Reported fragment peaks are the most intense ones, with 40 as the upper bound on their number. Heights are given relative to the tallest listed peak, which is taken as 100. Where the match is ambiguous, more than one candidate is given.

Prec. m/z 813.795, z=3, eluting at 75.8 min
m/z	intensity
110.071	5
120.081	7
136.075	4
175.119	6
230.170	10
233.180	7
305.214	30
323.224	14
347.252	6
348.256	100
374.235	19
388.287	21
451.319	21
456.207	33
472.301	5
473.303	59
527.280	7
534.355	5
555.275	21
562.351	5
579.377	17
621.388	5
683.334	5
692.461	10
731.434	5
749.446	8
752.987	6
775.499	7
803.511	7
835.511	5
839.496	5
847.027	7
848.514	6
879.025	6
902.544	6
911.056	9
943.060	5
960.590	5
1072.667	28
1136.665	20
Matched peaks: 451.319 (y(1) +K[+304.2071]), 579.377 (y(2) +Q), 692.461 (y(3) +I), 839.496 (y(4) +M[+15.9949]), 1136.665 (y(7) +PSL), 835.511 (y(9)^2 +TK[+304.2071]), 879.025 (y(10)^2 +S), 943.060 (y(11)^2 +Q), 456.207 (b(1) +[+304.2071]-C[+47.9847]), 555.275 (b(2) +V), 683.334 (b(3) +Q), 562.351 (y(2)-NH3), 775.499 (y(4)-CH4SO), 1072.667 (y(7)-CH4SO), 803.511 (y(9)-CH4SO^2), 847.027 (y(10)-CH4SO^2), 911.056 (y(11)-CH4SO^2), 527.280 (a(2)), 621.388 (internal-STK[+304.2071]), 749.446 (internal-QSTK[+304.2071]), 305.214 (intact tag)
Best candidate: [+304.2071]-C[+47.9847]VQSTK[+304.2071]PSLM[+15.9949]IQK[+304.2071]
ID confidence: probable, 90%
Elemental formula: C86[13C]21H186N20[15N]6O32S2
Theoretical neutral mass: 2438.3695 Da
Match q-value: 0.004
Source protein: Apolipoprotein B-100 (APOB, P04114)
Position in protein: 513-525
Observed mass: 2438.363 Da
Order taken from the database: T5-K6, P7-L9

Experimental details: Sample organism: Homo sapiens. Cleavage enzyme: trypsin. Instrument and fragmentation method: Orbitrap Exploris 480, HCD.